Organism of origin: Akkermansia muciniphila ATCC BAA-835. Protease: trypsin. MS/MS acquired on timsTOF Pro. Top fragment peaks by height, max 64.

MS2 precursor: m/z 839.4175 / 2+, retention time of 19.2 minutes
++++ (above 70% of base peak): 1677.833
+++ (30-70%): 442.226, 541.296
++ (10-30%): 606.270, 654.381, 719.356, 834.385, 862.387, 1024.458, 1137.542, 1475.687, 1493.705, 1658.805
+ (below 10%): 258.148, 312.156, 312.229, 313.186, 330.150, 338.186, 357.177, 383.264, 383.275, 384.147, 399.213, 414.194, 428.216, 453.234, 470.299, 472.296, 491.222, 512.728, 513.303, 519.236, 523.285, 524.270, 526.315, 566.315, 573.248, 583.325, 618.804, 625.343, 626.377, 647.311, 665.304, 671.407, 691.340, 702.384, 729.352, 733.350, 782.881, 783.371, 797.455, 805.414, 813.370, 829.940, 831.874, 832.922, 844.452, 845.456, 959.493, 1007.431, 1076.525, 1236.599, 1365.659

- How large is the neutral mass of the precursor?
  The m/z less the proton mass (1.00728), all multiplied by 2, is 1676.820 Da.

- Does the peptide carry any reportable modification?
  The answer is yes: oxidation to kynurenine on W7.

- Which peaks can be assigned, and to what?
  y2-H2O+ 258.148
b3+ 313.186
internal QEV 357.177
internal AQEV 428.216
b4+ 442.226
y8++ 512.728
a5+ 513.303
y4+ 519.236
b5-H2O+ 523.285
b5-NH3+ 524.270
b5+ 541.296
y5+ 606.270
y10++ 618.804
b6+ 654.381
y6+ 719.356
y13++ 782.881
y7+ 834.385
b7+ 844.452
b8+ 959.493
y8-NH3+ 1007.431
y8+ 1024.458
y9+ 1137.542
y10+ 1236.599
y11+ 1365.659
y12-H2O+ 1475.687
y12+ 1493.705
p+ 1677.833

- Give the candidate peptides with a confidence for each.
  LAQEVLW(+3.99)DISNEEK [90%]